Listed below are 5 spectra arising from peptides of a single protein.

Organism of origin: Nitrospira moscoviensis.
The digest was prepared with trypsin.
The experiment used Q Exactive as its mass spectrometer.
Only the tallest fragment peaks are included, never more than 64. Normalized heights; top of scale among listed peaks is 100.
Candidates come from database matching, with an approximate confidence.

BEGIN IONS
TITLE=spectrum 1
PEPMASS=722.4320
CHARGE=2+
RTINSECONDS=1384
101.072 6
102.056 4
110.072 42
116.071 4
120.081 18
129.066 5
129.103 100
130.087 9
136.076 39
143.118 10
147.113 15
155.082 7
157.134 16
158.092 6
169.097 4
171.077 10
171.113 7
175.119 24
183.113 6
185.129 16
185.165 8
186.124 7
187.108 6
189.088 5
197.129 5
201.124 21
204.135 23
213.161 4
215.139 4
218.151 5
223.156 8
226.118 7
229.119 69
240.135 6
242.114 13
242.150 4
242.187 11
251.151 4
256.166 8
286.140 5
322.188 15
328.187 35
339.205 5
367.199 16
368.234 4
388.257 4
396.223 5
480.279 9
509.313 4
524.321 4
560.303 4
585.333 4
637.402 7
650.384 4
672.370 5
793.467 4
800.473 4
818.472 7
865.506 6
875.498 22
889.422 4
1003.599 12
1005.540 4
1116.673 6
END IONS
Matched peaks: 102.056 [immonium E] | 129.103 [y1-H2O] | 130.087 [y1-NH3] | 136.076 [immonium Y] | 147.113 [y1] | 186.124 [y2-H2O] | 187.108 [y2-NH3] | 201.124 [a2] | 204.135 [y2] | 226.118 [int GPA] | 229.119 [b2] | 240.135 [int PAA] | 242.150 [int AAV] | 328.187 [b3] | 339.205 [int PAAV] | 367.199 [y3] | 480.279 [y4] | 650.384 [y6] | 818.472 [y8] | 865.506 [b9] | 875.498 [y9] | 1003.599 [y10] | 1116.673 [y11]
Possible identities:
  VEVLKGPAAVLYGK (0.99)

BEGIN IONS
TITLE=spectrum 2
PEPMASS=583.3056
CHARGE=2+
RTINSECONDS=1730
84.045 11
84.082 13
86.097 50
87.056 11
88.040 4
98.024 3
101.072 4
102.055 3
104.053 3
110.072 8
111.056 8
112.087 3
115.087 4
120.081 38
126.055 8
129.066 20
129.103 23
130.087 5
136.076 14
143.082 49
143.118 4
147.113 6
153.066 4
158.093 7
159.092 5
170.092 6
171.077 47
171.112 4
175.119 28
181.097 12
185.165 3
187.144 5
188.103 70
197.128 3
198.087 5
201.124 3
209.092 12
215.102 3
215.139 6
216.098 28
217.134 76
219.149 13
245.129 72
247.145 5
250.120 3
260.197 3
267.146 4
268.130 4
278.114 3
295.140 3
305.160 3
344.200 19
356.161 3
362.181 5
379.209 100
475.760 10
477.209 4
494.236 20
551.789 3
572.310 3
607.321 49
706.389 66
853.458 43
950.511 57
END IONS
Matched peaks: 86.097 [immonium L/I] | 87.056 [a1] | 88.040 [immonium D] | 112.087 [immonium R-NH3] | 120.081 [immonium F] | 158.093 [y1-NH3] | 175.119 [y1] | 188.103 [a2] | 198.087 [b2-H2O] | 216.098 [b2] | 217.134 [int PF-CO] | 219.149 [int FV-CO] | 245.129 [int PF] | 247.145 [int FV] | 295.140 [b3-H2O] | 305.160 [y2-NH3] | 344.200 [int PFV] | 362.181 [y3-NH3] | 379.209 [y3] | 475.760 [y8^2+] | 477.209 [y4-NH3] | 494.236 [y4] | 572.310 [int PFVLD] | 607.321 [y5] | 706.389 [y6] | 853.458 [y7] | 950.511 [y8]
Possible identities:
  NTPFVLDGFR (0.99)

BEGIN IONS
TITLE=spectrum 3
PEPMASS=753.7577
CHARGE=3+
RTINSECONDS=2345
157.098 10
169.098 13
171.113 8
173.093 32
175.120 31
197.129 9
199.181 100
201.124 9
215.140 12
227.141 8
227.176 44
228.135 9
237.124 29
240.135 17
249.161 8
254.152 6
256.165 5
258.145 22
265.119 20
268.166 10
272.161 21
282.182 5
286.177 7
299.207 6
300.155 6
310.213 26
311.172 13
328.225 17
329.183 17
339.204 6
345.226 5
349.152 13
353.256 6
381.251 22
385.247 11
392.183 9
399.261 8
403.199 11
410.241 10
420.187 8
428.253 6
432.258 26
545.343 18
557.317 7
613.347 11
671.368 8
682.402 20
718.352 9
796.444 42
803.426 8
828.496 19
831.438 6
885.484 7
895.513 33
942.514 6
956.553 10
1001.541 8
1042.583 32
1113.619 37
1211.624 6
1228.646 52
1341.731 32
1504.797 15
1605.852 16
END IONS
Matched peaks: 157.098 [int VG] | 171.113 [int AV] | 173.093 [int TA] | 175.120 [y1] | 197.129 [int IT-H2O] | 199.181 [a2] | 201.124 [int VT] | 215.140 [int IT] | 227.176 [b2] | 228.135 [int AVG] | 237.124 [int TY-CO] | 240.135 [int GVT-H2O] | 254.152 [int TAV-H2O] | 256.165 [int VGV] | 258.145 [int GVT] | 265.119 [int TY] | 268.166 [int ITA-H2O] | 272.161 [int TAV] | 286.177 [int ITA] | 300.155 [int LDA] | 310.213 [b3-H2O] | 328.225 [b3] | 329.183 [int TAVG] | 345.226 [y3] | 381.251 [b4-H2O] | 385.247 [int ITAV] | 392.183 [int YLD] | 399.261 [b4] | 432.258 [y4] | 545.343 [y5] | 557.317 [y10^2+] | 671.368 [y12^2+] | 682.402 [y6] | 796.444 [y7] | 803.426 [y14^2+] | 895.513 [y8] | 1042.583 [y9] | 1113.619 [y10] | 1211.624 [y11-NH3] | 1228.646 [y11] | 1341.731 [y12] | 1504.797 [y13] | 1605.852 [y14]
Possible identities:
  LITAVGVTYLDAFVNHLSAVR (0.99)

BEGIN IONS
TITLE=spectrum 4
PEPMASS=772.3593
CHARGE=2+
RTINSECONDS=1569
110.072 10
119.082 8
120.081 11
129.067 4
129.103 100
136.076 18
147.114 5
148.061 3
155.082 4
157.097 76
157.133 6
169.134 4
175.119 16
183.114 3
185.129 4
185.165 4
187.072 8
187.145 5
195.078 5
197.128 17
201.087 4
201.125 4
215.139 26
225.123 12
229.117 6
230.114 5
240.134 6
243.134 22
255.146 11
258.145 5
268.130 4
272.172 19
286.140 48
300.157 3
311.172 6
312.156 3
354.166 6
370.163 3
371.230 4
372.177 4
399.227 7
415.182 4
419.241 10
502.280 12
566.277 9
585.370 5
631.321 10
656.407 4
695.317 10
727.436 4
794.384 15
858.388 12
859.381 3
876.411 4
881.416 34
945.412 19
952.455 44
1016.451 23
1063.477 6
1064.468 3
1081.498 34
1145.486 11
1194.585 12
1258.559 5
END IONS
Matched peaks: 120.081 [immonium F] | 129.103 [a2] | 136.076 [immonium Y] | 157.097 [b2] | 175.119 [y1] | 201.087 [int EA] | 201.125 [int VE-CO] | 215.139 [int EL-CO] | 225.123 [int EL-H2O] | 229.117 [int VE] | 243.134 [int EL] | 255.146 [y2-NH3] | 258.145 [a3] | 268.130 [b3-H2O] | 272.172 [y2] | 286.140 [b3] | 354.166 [int ELE-H2O] | 371.230 [a4] | 372.177 [int ELE] | 399.227 [b4] | 419.241 [y3] | 502.280 [y4-CH4SO] | 566.277 [y4] | 631.321 [y5-CH4SO] | 695.317 [y5] | 794.384 [y6-CH4SO] | 858.388 [y6] | 881.416 [y7-CH4SO] | 945.412 [y7] | 952.455 [y8-CH4SO] | 1016.451 [y8] | 1081.498 [y9-CH4SO] | 1145.486 [y9] | 1194.585 [y10-CH4SO]
Possible identities:
  GVELEASYEM[Oxidation]FPR (0.99)

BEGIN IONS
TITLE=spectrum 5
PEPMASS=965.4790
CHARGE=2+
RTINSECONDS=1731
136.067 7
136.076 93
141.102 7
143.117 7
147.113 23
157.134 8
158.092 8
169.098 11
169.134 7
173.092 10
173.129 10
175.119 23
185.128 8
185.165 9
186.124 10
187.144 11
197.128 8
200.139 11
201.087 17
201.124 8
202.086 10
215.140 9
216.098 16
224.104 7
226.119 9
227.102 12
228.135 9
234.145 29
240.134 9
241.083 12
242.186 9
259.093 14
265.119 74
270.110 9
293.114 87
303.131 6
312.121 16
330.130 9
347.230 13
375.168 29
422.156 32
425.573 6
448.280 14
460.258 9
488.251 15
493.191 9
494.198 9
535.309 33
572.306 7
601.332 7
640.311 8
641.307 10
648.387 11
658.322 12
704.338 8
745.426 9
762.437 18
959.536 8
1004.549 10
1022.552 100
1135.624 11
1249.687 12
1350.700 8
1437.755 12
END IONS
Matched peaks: 136.076 [immonium Y] | 147.113 [y1] | 173.092 [int EA-CO] | 173.129 [int LS-CO] | 187.144 [int TL-CO] | 197.128 [int TL-H2O] | 200.139 [int NL-CO] | 201.087 [int EA] | 201.124 [int LS] | 215.140 [int TL] | 216.098 [int TN] | 228.135 [int NL] | 234.145 [y2] | 241.083 [int EE-H2O] | 259.093 [int EE] | 265.119 [a2] | 293.114 [b2] | 303.131 [int STN] | 312.121 [int EEA-H2O] | 330.130 [int EEA] | 347.230 [y3] | 375.168 [int PYN] | 422.156 [b3] | 448.280 [y4] | 488.251 [int NLPY] | 493.191 [b4] | 535.309 [y5] | 648.387 [y6] | 762.437 [y7] | 1004.549 [y9-H2O] | 1022.552 [y9] | 1135.624 [y10] | 1249.687 [y11] | 1437.755 [y13]
Possible identities:
  YEEASTNLPYNLSTLSK (0.99)

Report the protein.
TonB-dependent receptor (NITMOv2_1614, A0A0K2GAR6).

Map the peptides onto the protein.
YEEASTNLPYNLSTLSK (63-79), VEVLKGPAAVLYGK (164-177), GVELEASYEMFPR (564-576), LITAVGVTYLDAFVNHLSAVR (577-597), NTPFVLDGFR (599-608).

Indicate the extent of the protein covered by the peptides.
Coverage 10% (75/715 residues).